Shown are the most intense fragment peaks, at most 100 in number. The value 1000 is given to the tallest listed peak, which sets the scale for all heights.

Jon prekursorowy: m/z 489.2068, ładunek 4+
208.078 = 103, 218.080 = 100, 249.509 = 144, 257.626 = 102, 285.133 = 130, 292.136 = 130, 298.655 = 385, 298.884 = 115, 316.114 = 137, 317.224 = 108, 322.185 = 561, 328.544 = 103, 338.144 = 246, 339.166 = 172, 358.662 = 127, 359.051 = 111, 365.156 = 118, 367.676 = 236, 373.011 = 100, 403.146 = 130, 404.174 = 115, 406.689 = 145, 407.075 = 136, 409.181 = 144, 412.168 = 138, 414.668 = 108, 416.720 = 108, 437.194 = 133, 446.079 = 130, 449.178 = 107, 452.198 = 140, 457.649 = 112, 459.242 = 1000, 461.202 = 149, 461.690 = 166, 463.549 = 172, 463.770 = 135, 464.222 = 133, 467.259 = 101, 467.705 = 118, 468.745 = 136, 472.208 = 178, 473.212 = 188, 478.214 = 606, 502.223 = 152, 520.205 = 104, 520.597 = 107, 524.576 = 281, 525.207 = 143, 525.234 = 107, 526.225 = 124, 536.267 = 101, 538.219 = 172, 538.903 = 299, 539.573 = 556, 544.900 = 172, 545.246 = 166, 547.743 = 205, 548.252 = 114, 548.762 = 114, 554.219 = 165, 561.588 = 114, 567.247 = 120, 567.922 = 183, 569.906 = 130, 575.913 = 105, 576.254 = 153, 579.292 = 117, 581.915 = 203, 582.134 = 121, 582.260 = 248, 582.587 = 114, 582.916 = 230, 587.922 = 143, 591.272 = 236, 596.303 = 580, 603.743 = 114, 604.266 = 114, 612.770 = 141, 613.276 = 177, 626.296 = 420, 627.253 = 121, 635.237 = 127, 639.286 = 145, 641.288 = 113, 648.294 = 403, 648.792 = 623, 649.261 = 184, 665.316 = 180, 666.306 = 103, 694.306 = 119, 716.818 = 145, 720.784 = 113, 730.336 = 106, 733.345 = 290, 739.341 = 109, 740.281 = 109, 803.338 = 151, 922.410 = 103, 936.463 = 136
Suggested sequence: [Carbamidomethyl]-SEEAHAEDSVMDHHFR
Match confidence: 0.35
Lower-ranked matches: something else, 0.65
Observed mass: 1952.798 Da
Marked peaks:
ion	m/z
y2	322.185
y3	459.242
y4	596.303
y4++	298.655
b3	403.146
y5-NH3	694.306

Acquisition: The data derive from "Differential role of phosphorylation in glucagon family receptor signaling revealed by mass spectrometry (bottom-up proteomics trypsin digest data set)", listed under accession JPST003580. Sample from Homo sapiens. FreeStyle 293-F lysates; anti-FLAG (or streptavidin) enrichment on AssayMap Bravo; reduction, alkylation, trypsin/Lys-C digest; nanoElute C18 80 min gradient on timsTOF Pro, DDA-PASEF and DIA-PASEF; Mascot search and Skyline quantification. Recorded for this sample: strain: FreeStyle 293-F; material: cells; treatment: vehicle (DMSO); time: 10 min. The peptides result from digestion with trypsin.